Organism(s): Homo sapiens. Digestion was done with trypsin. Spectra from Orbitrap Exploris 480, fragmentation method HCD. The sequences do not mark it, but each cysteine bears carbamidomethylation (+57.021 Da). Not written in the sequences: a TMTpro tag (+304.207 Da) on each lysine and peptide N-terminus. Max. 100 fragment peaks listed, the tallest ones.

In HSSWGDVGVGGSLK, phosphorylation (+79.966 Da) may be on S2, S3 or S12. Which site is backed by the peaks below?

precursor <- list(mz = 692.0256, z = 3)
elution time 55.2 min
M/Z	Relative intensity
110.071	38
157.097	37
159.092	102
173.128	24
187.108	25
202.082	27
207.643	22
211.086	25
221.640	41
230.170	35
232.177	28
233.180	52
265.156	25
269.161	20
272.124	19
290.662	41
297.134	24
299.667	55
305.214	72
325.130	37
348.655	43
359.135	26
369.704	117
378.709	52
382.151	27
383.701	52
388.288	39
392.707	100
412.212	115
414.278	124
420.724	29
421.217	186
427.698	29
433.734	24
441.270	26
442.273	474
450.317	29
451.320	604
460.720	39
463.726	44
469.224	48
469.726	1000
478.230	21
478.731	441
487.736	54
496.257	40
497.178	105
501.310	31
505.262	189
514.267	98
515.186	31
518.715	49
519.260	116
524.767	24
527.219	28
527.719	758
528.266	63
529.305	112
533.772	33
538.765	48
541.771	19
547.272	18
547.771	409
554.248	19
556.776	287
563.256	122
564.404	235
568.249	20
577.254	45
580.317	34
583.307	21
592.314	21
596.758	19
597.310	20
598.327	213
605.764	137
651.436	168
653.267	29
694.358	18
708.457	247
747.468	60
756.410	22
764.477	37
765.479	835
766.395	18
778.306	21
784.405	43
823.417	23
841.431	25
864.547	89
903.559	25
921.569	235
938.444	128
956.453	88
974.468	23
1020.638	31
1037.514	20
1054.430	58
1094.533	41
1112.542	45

The modification must be on S3, not on S2, to fit b(2)^2 at 265.156 and b(2) at 529.305. Fits S3, not S12: b(6)^2 at 527.719, y(4) at 708.457 and y(5) at 765.479. Answer: S3 (HSS[+79.9663]WGDVGVGGSLK).

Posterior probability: 98%
Peak annotations: 765.479 = y(5), 527.719 = b(6)^2, 451.320 = y(1), 442.273 = b(1), 478.731 = b(6)-H3PO4^2, 556.776 = b(8)-H3PO4^2, 708.457 = y(4), 564.404 = y(2), 921.569 = y(7), 598.327 = b(3)-H3PO4, 421.217 = b(5)-H3PO4^2, 651.436 = y(3), 605.764 = b(8)^2, 414.278 = a(1), 529.305 = b(2), 159.092 = imm. W, 392.707 = b(4)-H3PO4^2, 864.547 = y(6), 956.453 = b(6)-H3PO4, 305.214 = intact tag, 528.266 = b(7)-H3PO4^2, 747.468 = y(5)-H2O, 1054.430 = b(6), 299.667 = b(3)-H3PO4^2, 518.715 = b(6)-H2O^2, 1112.542 = b(8)-H3PO4, 577.254 = b(7)^2, 348.655 = b(3)^2, 784.405 = b(4)-H3PO4, 221.640 = b(1)^2, 110.071 = imm. H, 157.097 = int(VG), 1020.638 = y(8), 501.310 = a(2), 202.082 = int(GGS), 359.135 = int(WGD), 841.431 = b(5)-H3PO4, 265.156 = b(2)^2, 903.559 = y(7)-H2O, 568.249 = b(7)-H2O^2, 596.758 = b(8)-H2O^2, 272.124 = int(GDV)